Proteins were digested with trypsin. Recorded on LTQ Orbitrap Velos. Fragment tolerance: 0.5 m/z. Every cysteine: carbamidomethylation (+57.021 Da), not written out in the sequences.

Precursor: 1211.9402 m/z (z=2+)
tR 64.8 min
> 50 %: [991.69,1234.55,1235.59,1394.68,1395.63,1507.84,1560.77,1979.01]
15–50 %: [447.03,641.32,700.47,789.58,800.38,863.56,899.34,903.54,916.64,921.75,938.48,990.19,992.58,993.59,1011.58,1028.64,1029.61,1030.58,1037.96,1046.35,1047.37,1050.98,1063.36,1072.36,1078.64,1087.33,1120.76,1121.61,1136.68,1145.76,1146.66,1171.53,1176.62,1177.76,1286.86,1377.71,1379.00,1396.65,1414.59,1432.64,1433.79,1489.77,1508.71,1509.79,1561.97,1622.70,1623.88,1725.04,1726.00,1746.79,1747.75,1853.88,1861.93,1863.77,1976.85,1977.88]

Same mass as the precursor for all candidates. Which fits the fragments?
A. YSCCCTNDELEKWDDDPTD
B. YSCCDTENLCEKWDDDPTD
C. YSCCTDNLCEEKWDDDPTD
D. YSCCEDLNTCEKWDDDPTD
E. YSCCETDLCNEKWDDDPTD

Pick E, YSCCETDLCNEKWDDDPTD. Matched b and y ions stand at 12 for A, 15 for B, 12 for C, 13 for D and 19 for E.

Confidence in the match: 0.99
Identified fragments: y(7) 863.56, y(8) 991.69, y(9) 1120.76, y(10) 1234.55, y(11) 1394.68, y(12) 1507.84, y(13) 1622.70, y(17) 2+ 1087.33, b(5) 700.47, b(7) 916.64, b(8) 1029.61, b(11) 1432.64, b(12) 1560.77, b(13) 1746.79, b(14) 1861.93, b(15) 1976.85, b(18) 2+ 1145.76, y(12)-H2O 1489.77, y(18)-H2O 2+ 1121.61, b(8)-H2O 1011.58, b(9)-H2O 1171.53, b(11)-H2O 1414.59, y(8) 13C 992.58, b(8) 13C 1030.58, y(11) 13C 1395.63, b(11) 13C 1433.79, y(12) 13C 1508.71, y(13) 13C 1623.88, b(13) 13C 1747.75, b(15) 13C 1977.88